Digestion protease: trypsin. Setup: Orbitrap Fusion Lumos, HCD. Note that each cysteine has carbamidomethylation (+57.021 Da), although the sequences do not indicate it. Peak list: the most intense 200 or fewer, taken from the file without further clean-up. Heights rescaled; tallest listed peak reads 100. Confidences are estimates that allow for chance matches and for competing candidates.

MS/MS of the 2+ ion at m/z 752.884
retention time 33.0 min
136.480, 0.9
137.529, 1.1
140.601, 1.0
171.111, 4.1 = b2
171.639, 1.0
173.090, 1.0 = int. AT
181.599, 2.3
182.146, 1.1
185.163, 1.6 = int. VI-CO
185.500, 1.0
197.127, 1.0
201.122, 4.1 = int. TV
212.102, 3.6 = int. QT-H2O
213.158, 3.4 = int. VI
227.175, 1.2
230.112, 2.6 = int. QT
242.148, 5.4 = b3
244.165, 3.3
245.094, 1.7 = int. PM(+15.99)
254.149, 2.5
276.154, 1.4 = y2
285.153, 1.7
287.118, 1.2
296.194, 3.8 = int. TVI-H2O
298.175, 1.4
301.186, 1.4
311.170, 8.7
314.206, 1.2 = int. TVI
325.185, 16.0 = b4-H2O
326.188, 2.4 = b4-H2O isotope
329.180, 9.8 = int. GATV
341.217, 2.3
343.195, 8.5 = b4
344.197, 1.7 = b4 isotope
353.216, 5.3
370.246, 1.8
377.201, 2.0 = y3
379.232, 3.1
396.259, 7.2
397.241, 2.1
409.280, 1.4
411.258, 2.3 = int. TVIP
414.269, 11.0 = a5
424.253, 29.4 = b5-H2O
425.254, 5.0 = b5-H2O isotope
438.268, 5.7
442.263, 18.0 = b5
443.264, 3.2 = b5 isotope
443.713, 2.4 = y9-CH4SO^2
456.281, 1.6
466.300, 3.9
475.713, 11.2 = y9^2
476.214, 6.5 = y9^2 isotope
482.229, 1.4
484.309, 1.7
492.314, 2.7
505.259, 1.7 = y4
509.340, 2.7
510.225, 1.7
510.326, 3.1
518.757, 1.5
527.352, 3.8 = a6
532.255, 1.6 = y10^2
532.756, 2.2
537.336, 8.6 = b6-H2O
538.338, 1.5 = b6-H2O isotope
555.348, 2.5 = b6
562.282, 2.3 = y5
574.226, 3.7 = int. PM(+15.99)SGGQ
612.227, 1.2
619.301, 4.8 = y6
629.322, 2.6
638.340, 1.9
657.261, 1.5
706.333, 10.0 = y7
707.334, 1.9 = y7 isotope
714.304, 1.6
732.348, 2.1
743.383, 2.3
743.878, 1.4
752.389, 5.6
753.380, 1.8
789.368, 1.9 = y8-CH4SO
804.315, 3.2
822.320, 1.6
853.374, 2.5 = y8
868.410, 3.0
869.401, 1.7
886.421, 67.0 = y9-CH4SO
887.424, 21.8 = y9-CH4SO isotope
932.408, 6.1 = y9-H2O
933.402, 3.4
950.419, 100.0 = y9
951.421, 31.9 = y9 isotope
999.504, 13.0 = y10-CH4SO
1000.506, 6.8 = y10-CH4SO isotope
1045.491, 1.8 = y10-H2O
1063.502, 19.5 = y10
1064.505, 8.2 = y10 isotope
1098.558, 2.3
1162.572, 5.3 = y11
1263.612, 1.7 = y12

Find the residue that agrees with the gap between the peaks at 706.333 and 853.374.
The spacing comes out at 147.041. That corresponds to methionine (M) with oxidation, residue mass 147.035.

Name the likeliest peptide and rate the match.
  LGATVIPM(+15.99)SGGQTEK [99%]

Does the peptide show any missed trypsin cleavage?
The peptide contains none.

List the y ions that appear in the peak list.
y2, y3, y4, y5, y6, y7, y8, y9, y10, y11 and y12.